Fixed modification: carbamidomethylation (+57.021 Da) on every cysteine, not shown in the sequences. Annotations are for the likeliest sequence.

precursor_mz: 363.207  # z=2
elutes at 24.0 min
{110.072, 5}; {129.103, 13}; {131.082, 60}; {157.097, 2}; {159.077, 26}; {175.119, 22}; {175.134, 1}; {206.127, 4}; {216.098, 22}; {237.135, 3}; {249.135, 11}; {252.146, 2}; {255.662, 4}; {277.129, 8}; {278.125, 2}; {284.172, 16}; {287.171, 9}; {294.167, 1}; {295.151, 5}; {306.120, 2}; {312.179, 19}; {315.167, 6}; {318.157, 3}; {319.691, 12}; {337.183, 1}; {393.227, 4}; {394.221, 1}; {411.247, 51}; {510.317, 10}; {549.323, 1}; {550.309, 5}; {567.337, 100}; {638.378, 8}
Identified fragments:
| m/z | ion |
|---|---|
| 175.119 | y1 |
| 312.179 | y2 |
| 411.247 | y3 |
| 510.317 | y4 |
| 255.662 | y4 2+ |
| 567.337 | y5 |
| 284.172 | y5 2+ |
| 638.378 | y6 |
| 319.691 | y6 2+ |
| 159.077 | b2 |
| 216.098 | b3 |
| 315.167 | b4 |
| 294.167 | y2-H2O |
| 295.151 | y2-NH3 |
| 394.221 | y3-NH3 |
| 550.309 | y5-NH3 |
| 131.082 | a2 |
| 287.171 | a4 |
| 129.103 | int GV-CO |
| 157.097 | int GV |
| 237.135 | int VH |
| 393.227 | int GVVH |
| 110.072 | imm H |
First choice: SAGVVHR (99%)
Formula: C30H52N12O9
Intensity explained: 92%
Order taken from the database: none

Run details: This one is from Homo sapiens. Dissociation method: HCD.